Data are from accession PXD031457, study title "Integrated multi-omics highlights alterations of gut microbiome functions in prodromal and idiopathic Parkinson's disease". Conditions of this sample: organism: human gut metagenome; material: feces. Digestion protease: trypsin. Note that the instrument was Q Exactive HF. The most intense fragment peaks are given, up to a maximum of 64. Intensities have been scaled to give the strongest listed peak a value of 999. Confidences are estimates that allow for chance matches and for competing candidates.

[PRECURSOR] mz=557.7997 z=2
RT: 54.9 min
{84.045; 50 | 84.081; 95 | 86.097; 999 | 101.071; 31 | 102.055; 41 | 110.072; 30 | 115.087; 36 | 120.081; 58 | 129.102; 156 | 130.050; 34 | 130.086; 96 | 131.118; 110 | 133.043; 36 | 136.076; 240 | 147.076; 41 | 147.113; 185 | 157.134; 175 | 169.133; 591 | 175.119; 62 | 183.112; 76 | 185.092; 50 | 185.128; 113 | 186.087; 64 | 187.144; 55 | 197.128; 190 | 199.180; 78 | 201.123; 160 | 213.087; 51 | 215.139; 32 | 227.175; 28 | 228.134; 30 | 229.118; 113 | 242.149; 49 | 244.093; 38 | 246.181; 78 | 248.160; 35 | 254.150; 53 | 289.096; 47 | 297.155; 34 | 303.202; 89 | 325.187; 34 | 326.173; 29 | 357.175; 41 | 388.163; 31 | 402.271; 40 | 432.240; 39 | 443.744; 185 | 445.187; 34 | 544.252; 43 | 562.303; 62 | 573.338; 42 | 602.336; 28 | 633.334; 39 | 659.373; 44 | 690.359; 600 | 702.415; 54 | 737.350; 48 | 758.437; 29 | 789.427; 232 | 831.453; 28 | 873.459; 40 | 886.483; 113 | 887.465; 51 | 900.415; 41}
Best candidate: IDPVGAC[Carbamidomethyl]VGVK
Estimated probability: 99%
Modifications: carbamidomethylation on C7
Chemical formula: C48H83N13O15S
Theoretical neutral mass: 1113.5852 Da
Error: -0.3 ppm
Share of listed intensity explained: 68%
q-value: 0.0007
Order taken from the database: I1-D2
Assignments: 84.081 [imm(K-NH3)], 86.097 [imm(L/I)], 129.102 [y1-H2O], 130.086 [y1-NH3], 133.043 [imm(C(cam))], 147.113 [y1], 169.133 [int(PV-CO)], 185.092 [int(DP-CO)], 197.128 [int(PV)], 201.123 [a2], 213.087 [int(DP)], 228.134 [int(VGA)], 229.118 [b2], 246.181 [y2], 254.150 [int(PVG)], 289.096 [int(GAC[Carbamidomethyl])], 303.202 [y3], 325.187 [int(PVGA)], 326.173 [b3], 388.163 [int(VGAC[Carbamidomethyl])], 402.271 [y4], 443.744 [y9++], 562.303 [y5], 633.334 [y6], 690.359 [y7], 789.427 [y8], 886.483 [y9]